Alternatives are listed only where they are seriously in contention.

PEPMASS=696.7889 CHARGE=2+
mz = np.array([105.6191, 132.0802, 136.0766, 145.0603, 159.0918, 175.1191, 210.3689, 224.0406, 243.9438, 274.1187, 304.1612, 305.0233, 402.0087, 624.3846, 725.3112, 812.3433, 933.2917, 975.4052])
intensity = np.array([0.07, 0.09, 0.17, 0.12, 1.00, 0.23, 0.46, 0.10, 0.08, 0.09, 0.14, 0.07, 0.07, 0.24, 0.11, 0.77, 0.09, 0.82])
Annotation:
ion	m/z
y1	175.1191
y2	304.1612
y5	725.3112
y6	812.3433
y7	975.4052
b2	145.0603
internal-SW	274.1187
imm(Y)	136.0766
imm(W)	159.0918
Call: SGSWYSYEEER 0.99
Modified residues: none
Molecular formula: C61H81N15O23
Calculated mass: 1391.5630 Da
Precursor error: +0.2 ppm
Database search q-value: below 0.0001
Measured neutral mass: 1391.563 Da
Order not fixed by the main ion series: S1-G2, S3-W4, Y7-E9

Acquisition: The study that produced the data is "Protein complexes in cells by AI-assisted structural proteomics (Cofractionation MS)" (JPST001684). This sample is of Bacillus subtilis subsp. subtilis str. 168 origin. The protein sample was treated with trypsin for digestion. The instrument in this experiment was Q Exactive.